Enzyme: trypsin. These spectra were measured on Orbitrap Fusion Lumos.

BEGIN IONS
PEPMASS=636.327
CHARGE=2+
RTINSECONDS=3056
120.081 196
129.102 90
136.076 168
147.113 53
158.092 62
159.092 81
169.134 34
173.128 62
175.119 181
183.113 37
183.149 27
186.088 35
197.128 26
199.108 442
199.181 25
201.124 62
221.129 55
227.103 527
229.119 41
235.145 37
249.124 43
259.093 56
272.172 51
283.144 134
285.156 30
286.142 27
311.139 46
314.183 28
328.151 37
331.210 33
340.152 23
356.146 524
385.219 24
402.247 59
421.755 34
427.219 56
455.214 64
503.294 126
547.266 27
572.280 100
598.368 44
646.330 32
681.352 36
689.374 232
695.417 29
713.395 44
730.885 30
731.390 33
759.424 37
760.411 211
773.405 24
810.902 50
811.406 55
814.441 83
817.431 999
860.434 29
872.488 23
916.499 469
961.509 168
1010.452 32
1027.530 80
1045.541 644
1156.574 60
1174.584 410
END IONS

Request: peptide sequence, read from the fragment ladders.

For the precursor at m/z 636.327 in charge state 2+, the neutral mass is 1270.639 Da.

The y ions, taken from the C-terminus, build up from water plus a proton (19.018):
y1 175.119: +156.101 = R
y ion 331.210: +156.091 = possibly R, or G + V (order not shown)
y ion 402.247: +71.037 = A
y ion 503.294: +101.047 = T
y ion 689.374: +186.080 = W
y ion 760.411: +71.037 = A
y ion 817.431: +57.020 = G
y ion 916.499: +99.068 = V
y ion 1045.541: +129.042 = E
y ion 1174.584: +129.043 = E
Remainder from the last y ion to MH+: 97.06 = P

Take a proton (1.007) as the start and read the b series from the N-terminus:
b2 227.103: +226.096 = possibly E + P (order not shown)
b3 356.146: +129.043 = E
b4 455.214: +99.068 = V

From these steps alone: PEEVGAWTA[156.091 Da]R.

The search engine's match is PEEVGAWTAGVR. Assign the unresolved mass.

156.091 Da is GV, whose residues add up to 156.090.
Its calculated mass is 1270.631 Da, and the precursor gives 1270.639.

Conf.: confident, 99%
Annotation:
158.092	y1-NH3
159.092	imm W
175.119	y1
199.108	a2
201.124	EV-CO internal
227.103	b2
229.119	EV internal
259.093	EE internal
286.142	EVG internal
314.183	y3-NH3
328.151	a3
331.210	y3
356.146	b3
385.219	y4-NH3
402.247	y4
427.219	a4
455.214	b4
503.294	y5
689.374	y6
760.411	y7
817.431	y8
916.499	y9
1027.530	y10-H2O
1045.541	y10
1156.574	y11-H2O
1174.584	y11